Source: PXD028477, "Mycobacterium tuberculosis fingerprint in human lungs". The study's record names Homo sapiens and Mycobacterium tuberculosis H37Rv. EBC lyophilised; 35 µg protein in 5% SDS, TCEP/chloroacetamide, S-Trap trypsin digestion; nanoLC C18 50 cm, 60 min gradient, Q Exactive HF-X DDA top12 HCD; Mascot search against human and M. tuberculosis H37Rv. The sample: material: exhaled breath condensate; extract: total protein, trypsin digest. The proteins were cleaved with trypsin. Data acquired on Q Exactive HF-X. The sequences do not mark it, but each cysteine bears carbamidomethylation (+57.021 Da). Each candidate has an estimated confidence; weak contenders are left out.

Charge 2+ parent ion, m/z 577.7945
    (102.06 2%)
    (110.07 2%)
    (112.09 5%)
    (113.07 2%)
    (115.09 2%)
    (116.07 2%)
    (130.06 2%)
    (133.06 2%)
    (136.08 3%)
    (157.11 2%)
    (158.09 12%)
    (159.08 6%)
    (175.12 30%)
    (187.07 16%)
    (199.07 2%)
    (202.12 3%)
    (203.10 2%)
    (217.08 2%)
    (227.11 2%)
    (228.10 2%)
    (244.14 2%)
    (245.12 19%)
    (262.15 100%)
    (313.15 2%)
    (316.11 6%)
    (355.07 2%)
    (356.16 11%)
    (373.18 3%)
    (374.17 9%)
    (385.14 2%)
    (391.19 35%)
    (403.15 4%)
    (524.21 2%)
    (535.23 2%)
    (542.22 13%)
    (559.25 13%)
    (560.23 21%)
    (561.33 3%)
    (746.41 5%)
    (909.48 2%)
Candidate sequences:
1) TGSYGQSIVSR - 99%
PTMs: none
Elemental formula: C48H79N15O18
Calculated mass: 1153.5728 Da
Mass error: +1.5 ppm
Explained intensity: 53%
Cleavages seen: 6 of 10
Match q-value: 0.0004
Source protein: Probable aldehyde dehydrogenase (Rv0223c, I6X8S7)
Species: Mycobacterium tuberculosis
Order taken from the database: T1-G2, G5-Q6, S7-V9
Matched peaks: 112.09 (Imm-R-NH3), 136.08 (Imm-Y), 157.11 (y1-H2O), 158.09 (y1-NH3), 159.08 (b2), 175.12 (y1), 228.10 (b3-H2O), 244.14 (y2-H2O), 245.12 (y2-NH3), 262.15 (y2), 561.33 (y5), 746.41 (y7), 909.48 (y8)